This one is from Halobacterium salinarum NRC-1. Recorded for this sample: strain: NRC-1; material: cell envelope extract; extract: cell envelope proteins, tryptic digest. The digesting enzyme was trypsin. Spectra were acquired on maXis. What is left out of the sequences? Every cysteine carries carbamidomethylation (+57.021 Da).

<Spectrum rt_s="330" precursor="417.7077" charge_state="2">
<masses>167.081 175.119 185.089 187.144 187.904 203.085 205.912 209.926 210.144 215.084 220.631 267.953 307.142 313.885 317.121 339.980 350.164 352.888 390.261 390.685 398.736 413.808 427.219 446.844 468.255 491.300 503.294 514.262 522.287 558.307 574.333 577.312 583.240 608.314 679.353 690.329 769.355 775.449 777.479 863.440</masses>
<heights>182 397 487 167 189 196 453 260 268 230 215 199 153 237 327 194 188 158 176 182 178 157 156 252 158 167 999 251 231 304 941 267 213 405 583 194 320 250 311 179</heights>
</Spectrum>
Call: EMANTIR (90%)
Mods: none
Calculated monoisotopic mass: 833.4065 Da
Precursor mass error: -6.8 ppm
Bond coverage: 3 of 6
Neutral mass: 833.401 Da
Peak identities: 175.119 -> y1, 503.294 -> y4, 574.333 -> y5